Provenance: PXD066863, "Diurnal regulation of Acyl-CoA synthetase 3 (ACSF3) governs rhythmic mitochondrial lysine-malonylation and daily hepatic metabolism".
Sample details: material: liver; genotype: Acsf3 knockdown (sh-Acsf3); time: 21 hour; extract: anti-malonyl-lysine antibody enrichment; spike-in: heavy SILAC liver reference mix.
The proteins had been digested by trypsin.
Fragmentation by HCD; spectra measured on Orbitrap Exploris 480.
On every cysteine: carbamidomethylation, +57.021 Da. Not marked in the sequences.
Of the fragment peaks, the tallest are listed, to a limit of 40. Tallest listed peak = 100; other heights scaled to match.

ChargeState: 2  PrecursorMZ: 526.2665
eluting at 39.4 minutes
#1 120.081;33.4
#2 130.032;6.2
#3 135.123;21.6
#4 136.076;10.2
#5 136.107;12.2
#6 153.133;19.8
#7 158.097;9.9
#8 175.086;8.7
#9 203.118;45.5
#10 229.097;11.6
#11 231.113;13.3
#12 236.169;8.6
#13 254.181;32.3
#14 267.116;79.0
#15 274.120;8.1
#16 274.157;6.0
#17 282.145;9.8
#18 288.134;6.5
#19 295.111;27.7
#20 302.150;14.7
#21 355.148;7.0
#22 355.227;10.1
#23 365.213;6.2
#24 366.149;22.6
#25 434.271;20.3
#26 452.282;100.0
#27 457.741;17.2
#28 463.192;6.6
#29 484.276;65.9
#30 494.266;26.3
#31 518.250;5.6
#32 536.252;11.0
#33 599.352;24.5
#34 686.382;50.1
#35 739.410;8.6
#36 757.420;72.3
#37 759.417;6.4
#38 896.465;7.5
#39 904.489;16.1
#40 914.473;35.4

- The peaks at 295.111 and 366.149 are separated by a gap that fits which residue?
  The interval measures 71.038 and matches alanine (A), residue mass 71.037.

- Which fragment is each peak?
  y1 +K(+6) 153.133; y2 +T 254.181; y3 +T 355.227; y4 +P 452.282; y5 +F 599.352; y6 +S 686.382; y7 +A 757.420; y8 +F 904.489; b2 +M(ox)F 295.111; b3 +A 366.149; y1-H2O 135.123; y1-NH3 136.107; y2-H2O 236.169; y4-H2O 434.271; y7-H2O 739.410; b2-CH4SO 231.113; b3-CH4SO 302.150; b5-CH4SO 536.252; a2 267.116; p-CH4SO++ 494.266; Imm-F 120.081

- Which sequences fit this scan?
  M(ox)FASFPTTK(+6), 99%

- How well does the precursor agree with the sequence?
  Theory gives m/z 526.2649; the error is then +3.1 ppm.

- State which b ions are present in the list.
  b2 and b3.